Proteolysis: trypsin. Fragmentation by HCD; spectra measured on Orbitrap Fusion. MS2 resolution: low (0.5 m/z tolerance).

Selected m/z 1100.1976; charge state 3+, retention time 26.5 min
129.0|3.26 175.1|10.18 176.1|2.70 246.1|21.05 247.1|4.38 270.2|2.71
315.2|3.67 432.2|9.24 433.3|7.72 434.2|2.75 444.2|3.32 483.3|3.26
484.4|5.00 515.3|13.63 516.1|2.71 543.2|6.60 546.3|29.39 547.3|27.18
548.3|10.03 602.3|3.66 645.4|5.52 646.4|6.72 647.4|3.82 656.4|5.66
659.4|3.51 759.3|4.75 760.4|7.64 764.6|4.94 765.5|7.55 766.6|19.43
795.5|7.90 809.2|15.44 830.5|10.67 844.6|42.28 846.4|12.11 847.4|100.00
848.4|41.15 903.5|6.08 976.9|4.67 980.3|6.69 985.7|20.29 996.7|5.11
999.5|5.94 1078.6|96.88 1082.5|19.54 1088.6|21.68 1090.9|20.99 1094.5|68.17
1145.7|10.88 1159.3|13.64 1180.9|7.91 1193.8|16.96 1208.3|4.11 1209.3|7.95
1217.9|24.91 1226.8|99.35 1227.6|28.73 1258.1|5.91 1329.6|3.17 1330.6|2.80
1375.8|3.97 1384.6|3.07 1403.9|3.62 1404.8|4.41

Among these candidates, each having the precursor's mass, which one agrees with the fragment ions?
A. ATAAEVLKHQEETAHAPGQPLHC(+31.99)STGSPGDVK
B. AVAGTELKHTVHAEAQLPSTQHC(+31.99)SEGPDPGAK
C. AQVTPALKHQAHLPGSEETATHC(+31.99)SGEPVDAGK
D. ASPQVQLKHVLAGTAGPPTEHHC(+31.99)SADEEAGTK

Result: A, ATAAEVLKHQEETAHAPGQPLHC(+31.99)STGSPGDVK.

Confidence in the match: good, 85%
What each peak is:
847.4,y9
1226.8,b23²⁺
1094.5,precursor-H2O³⁺
844.6,b16²⁺
848.4,y9 13C
1217.9,b23-H2O²⁺ or b23-NH3²⁺
246.1,y2
1090.9,b21²⁺
985.7,b19²⁺
766.6,b8-H2O
809.2,b15²⁺
1159.3,b22²⁺
515.3,y5
760.4,y8
543.2,b6
903.5,b9-H2O
1258.1,y24²⁺
656.4,b7
996.7,y20²⁺
315.2,b4
602.3,y6
659.4,y7
444.2,b5
129.0,y1-H2O
1329.6,y13
1330.6,y13 13C
516.1,y5 13C